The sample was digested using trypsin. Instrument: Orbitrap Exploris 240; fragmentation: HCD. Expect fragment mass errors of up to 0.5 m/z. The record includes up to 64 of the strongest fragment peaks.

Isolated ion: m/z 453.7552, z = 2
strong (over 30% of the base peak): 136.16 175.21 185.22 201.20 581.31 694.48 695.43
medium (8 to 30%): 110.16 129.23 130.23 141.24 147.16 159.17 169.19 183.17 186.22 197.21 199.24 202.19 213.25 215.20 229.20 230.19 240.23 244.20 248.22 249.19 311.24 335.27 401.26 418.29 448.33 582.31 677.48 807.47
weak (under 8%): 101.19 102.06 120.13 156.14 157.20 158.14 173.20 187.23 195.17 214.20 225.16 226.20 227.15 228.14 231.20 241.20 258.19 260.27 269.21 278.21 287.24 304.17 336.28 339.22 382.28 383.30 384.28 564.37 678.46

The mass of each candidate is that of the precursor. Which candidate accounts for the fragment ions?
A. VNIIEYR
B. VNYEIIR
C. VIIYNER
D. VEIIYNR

Which one? C, VIIYNER. For the b and y ions, the match counts are 3 for A, 4 for B, 7 for C and 5 for D.

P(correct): 99%
Fragment annotation: 136.16 is immonium Y | 175.21 is y_1 | 185.22 is a_2 | 195.17 is b_2-H2O | 213.25 is b_2 | 287.24 is y_2-NH3 | 304.17 is y_2 | 401.26 is y_3-NH3 | 418.29 is y_3 | 564.37 is y_4-NH3 | 581.31 is y_4 | 582.31 is y_4 M+1 | 694.48 is y_5 | 695.43 is y_5 M+1 | 807.47 is y_6